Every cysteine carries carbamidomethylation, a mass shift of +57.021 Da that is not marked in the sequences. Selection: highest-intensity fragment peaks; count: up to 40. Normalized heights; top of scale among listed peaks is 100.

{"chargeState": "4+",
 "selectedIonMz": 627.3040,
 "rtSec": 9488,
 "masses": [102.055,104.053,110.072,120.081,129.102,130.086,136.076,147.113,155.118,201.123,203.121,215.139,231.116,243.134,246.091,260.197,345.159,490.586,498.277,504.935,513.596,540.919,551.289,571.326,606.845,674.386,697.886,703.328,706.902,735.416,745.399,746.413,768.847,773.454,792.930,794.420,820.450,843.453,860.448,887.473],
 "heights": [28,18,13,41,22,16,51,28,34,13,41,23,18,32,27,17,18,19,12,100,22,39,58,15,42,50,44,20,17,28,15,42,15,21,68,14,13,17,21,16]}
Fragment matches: 102.055 [Imm-E], 104.053 [Imm-M], 110.072 [Imm-H], 120.081 [Imm-F], 129.102 [y1-H2O], 130.086 [y1-NH3], 147.113 [y1], 203.121 [a2], 231.116 [b2], 260.197 [y2], 345.159 [b3], 571.326 [y9++], 606.845 [y10++], 706.902 [y12++], 735.416 [y13++], 792.930 [y14++], 843.453 [y15++]
Putative IDs:
#1 VMNMEESTN(+0.98)GSLAAEFRHLQLK (prob. 0.90)
Molecular formula: C106H172N30O36S2
Mass error: -4.9 ppm
Matched intensity: 39%
Bonds covered: 10 of 21
Organism: Homo sapiens
Neutral mass: 2505.187 Da

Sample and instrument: organism=Homo sapiens. Recorded for this sample: method: Q Exactive, LC-MS/MS. The enzyme used for digestion was trypsin. Fragmentation type: HCD.